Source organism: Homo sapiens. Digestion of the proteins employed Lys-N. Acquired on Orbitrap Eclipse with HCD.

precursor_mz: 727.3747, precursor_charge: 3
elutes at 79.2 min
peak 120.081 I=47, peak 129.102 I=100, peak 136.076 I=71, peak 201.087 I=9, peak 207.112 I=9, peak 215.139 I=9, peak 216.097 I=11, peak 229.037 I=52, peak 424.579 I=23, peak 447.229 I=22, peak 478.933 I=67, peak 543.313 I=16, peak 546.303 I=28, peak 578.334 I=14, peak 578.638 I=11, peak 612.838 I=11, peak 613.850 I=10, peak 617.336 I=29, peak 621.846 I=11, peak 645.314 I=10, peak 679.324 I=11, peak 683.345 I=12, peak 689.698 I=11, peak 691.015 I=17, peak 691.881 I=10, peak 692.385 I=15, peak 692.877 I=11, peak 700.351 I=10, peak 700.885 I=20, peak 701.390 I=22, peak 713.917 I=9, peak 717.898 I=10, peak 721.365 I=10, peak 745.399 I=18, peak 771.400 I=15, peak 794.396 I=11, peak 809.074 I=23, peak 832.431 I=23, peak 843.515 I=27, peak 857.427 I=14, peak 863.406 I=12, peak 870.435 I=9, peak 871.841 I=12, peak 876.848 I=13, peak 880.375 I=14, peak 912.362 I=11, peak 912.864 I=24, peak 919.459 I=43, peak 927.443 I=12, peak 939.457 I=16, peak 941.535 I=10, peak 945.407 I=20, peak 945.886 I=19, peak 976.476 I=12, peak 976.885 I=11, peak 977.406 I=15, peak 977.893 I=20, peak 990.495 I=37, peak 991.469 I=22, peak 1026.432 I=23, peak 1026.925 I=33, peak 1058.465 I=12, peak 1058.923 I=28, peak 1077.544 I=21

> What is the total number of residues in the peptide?
21 amino acid residues.

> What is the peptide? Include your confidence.
KLGNDFMGITLASSQAVSNAR
Reliability: secure
Other contenders: none in contention

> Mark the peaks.
y4 447.229; y5 546.303; y6 617.336; y7 745.399; y8 832.431; y9 919.459; y10 990.495; b8 863.406; b9 976.476; b10 1077.544; precursor-H2O+++ 721.365; imm F 120.081

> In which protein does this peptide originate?
Glyoxalase domain-containing protein 4 (GLOD4, Q9HC38), residues 96 to 116.

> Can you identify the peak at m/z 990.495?
m/z 990.495 corresponds to y10, i.e. the last 10 residues (ASSQAVSNAR), charge 1+.